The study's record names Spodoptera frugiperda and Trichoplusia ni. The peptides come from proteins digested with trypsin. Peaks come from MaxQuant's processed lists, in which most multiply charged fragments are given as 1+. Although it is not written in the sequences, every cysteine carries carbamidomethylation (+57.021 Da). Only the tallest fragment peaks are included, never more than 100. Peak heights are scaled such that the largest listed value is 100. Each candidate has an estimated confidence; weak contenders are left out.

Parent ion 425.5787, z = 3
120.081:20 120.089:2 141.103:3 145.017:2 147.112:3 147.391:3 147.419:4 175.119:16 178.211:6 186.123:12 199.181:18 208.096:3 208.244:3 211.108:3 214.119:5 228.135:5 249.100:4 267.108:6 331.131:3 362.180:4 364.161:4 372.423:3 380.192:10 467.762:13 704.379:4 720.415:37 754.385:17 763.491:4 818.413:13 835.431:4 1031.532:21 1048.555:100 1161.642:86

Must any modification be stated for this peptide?
None.

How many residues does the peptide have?
Residue count: 10.

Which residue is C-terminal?
R (arginine).

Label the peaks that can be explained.
175.119 y1, 720.415 y5, 835.431 y6, 467.762 y7^2, 1048.555 y8, 1161.642 y9, 818.413 y6-NH3, 1031.532 y8-NH3, 199.181 a2, 186.123 internal NV-CO, 214.119 internal NV, 228.135 internal LN, 120.081 imm F

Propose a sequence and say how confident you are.
ILNVDEFLRR 99%

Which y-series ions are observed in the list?
y1, y5, y6, y7, y8 and y9.

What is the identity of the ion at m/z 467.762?
The ion observed at m/z 467.762 is y7^2. It represents the last 7 residues (VDEFLRR), charge 2+.

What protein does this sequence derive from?
Integrator complex subunit 7 (LOC118276279, A0A9R0EC36, Spodoptera frugiperda), residues 95 to 104; the same sequence is also encoded elsewhere (other genes: 2).

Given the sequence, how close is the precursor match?
Taking 425.5787 as the calculated m/z, the error equals 0.0 ppm.